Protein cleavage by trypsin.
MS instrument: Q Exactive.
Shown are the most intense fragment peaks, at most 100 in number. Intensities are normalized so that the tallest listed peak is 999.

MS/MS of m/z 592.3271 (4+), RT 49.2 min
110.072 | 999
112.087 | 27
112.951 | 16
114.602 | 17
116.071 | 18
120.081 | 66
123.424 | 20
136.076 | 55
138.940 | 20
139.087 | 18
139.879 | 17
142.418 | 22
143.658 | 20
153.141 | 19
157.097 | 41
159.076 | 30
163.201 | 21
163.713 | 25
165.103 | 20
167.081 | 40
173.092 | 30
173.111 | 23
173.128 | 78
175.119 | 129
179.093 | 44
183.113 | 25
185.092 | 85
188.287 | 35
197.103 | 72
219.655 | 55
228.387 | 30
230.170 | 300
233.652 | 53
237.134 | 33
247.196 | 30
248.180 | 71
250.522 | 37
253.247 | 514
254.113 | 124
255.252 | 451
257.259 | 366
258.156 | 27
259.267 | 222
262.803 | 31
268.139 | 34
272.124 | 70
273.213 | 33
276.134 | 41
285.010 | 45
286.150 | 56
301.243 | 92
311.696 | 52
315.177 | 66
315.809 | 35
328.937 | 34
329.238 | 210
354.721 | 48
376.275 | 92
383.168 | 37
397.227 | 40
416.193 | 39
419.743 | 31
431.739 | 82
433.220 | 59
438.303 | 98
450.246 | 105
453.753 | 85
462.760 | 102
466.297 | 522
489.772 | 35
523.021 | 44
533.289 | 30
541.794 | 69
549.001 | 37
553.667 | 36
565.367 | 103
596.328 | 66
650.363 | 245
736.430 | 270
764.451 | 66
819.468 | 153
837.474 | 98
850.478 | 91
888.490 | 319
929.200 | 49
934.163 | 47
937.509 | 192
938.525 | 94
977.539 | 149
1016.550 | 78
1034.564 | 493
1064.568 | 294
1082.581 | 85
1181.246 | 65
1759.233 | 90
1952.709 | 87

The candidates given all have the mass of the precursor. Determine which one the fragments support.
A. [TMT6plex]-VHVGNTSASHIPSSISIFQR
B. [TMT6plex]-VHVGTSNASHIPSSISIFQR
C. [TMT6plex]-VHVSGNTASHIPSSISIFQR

A; [TMT6plex]-VHVGNTSASHIPSSISIFQR. Matching the b and y ions to the spectrum gives 16 for A, 14 for B and 13 for C.

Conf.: high, 99%
Ions assigned: 110.072: imm. H, 466.297: b_2, 1034.564: y_9, 230.170: cleaved tag, 1064.568: b_9-H2O, 736.430: b_5, 650.363: y_5, 329.238: b_1, 937.509: y_8, 819.468: b_6-H2O, 977.539: b_8-H2O, 175.119: y_1, 254.113: internal PSS-H2O, 450.246: y_3, 565.367: b_3, 462.760: b_7(2+), 837.474: b_6, 438.303: a_2, 301.243: a_1, 850.478: y_7, 185.092: internal PS, 453.753: b_7-H2O(2+), 1082.581: b_9, 1016.550: y_9-H2O, 272.124: internal PSS, 541.794: b_9(2+), 120.081: imm. F, 433.220: y_3-NH3, 286.150: y_2-NH3, 233.652: b_2(2+), 311.696: b_4(2+), 276.134: internal FQ, 157.097: internal VG, 167.081: internal PS-H2O, 383.168: internal SASH, 237.134: internal HV, 159.076: internal SA, 112.087: imm. R-NH3